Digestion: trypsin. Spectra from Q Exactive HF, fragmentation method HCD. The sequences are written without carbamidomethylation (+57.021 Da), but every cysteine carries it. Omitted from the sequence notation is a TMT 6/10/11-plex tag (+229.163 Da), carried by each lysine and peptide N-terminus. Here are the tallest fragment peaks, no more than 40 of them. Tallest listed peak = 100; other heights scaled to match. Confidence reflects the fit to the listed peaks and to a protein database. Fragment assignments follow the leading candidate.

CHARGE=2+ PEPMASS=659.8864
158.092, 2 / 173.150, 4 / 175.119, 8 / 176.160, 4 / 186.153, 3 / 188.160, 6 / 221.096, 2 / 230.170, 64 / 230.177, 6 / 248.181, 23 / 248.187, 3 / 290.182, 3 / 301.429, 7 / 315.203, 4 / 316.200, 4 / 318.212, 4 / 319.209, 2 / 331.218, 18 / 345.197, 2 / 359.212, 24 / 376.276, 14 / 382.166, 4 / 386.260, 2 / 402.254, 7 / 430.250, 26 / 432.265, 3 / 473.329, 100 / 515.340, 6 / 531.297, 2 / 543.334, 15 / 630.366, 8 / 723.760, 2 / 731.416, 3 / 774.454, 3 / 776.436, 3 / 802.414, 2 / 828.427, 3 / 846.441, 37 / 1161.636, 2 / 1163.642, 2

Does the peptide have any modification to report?
No modifications to list.

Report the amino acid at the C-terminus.
Lysine (K).

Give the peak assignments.
mz,ion
230.17,tag ion
331.22,a1
359.21,b1
376.28,y1
402.25,a2
430.25,b2
473.33,y2
515.34,a3
543.33,b3
630.37,b4
731.42,b5
776.44,y5
828.43,b6-H2O
846.44,b6

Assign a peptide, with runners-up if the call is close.
* EALSTDPK: 0.99

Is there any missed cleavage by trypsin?
Count: 0.

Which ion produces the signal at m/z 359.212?
m/z 359.212 is due to b1, that is, the first residue (E), charge 1+.

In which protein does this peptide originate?
Megakaryocyte-associated tyrosine-protein kinase (Matk, P41242), residues 107 to 114; number of other genes with the same peptide: 1.

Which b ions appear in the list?
b1, b2, b3, b4, b5 and b6.